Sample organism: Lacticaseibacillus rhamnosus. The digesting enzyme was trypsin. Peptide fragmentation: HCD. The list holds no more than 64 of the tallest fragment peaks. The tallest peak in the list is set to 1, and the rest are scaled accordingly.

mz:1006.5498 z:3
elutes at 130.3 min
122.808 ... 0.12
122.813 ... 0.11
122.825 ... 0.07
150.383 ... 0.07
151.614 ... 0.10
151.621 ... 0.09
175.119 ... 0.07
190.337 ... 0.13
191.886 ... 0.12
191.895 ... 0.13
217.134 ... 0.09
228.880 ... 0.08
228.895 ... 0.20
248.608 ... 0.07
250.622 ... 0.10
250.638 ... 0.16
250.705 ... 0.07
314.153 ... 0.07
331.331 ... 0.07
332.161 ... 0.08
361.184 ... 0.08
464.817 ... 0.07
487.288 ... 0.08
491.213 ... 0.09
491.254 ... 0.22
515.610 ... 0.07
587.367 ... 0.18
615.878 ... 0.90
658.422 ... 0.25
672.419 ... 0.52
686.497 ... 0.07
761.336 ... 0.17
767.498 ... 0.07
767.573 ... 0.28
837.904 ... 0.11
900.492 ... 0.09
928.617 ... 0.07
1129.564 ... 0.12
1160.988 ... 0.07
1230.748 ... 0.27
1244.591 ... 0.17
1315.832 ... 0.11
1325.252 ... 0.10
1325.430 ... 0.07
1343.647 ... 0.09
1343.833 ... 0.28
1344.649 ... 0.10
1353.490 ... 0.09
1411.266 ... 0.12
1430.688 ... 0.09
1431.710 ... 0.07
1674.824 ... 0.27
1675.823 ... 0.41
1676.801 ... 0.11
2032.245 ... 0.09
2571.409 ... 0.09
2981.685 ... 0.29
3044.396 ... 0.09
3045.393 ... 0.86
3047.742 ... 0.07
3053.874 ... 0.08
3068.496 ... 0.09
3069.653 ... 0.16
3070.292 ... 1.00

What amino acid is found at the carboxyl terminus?
Arginine (R).

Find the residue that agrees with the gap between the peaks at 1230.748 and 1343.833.
Delta = 113.085; match: leucine or isoleucine (L/I) (residue mass 113.084).

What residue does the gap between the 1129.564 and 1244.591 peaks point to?
Difference 115.027, in line with aspartate (D) (residue mass 115.027).

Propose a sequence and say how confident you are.
(+229.16)-K(+229.16)VIESGTGIPFSVDNDANVAALGER
Match confidence: confident

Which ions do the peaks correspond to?
* 175.12 = y1
* 314.15 = int PFS-H2O
* 332.16 = int PFS
* 361.18 = y3
* 464.82 = b4²⁺
* 587.37 = b7²⁺
* 615.88 = b8²⁺
* 672.42 = b9²⁺
* 686.50 = b2
* 837.90 = y16²⁺
* 900.49 = y9
* 928.62 = b4
* 1129.56 = y11
* 1230.75 = b8
* 1244.59 = y12
* 1315.83 = a9
* 1343.65 = y13
* 1343.83 = b9
* 1344.65 = y13+i
* 1430.69 = y14
* 1674.82 = y16
* 1675.82 = y16+i

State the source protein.
Glucokinase (CYJ91_00960, A0A0J6UYI3), residues 100 to 124.

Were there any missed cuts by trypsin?
n = 1; after K1.

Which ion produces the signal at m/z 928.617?
m/z 928.617 is b4: the first 4 residues (KVIE), charge 1+.